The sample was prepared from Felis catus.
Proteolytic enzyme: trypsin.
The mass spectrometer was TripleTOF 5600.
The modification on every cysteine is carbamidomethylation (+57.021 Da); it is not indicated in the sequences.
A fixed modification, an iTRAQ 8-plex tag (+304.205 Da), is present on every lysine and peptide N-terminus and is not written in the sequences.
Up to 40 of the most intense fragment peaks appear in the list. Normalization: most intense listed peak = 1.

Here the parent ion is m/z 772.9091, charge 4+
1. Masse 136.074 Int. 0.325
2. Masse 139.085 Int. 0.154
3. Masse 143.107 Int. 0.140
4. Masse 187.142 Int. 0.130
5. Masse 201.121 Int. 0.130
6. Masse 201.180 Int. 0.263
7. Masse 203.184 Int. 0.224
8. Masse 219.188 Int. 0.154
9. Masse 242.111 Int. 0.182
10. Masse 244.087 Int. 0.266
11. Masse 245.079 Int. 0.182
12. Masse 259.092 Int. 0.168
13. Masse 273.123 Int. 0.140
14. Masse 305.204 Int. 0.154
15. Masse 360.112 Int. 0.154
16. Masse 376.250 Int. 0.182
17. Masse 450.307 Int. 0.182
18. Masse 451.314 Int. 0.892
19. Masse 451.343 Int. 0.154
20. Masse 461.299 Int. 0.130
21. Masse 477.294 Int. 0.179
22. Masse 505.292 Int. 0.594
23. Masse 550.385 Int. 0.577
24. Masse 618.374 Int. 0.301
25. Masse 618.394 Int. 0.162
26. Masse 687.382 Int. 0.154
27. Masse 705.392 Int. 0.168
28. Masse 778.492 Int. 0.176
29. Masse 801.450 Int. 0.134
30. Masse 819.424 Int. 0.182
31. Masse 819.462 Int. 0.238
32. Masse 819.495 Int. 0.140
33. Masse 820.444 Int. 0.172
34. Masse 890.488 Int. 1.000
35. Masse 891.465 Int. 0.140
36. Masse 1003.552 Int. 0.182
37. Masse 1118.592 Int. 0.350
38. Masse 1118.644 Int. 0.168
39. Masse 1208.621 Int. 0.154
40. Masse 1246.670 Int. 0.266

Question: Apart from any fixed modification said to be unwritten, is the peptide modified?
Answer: None to report.

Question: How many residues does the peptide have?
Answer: It has 23 residues.

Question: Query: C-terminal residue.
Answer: K = lysine.

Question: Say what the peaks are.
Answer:
451.31	y1
550.39	y2
778.49	y4
1208.62	y8
376.25	b1
505.29	b2
618.37	b3
819.46	b5
890.49	b6
1118.59	b8
1246.67	b9
801.45	b5-H2O
477.29	a2
201.12	int(IS)
136.07	immonium Y

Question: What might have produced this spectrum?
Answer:
#1 AEISNAIDQYVTGTIGEDEDLVK: 0.99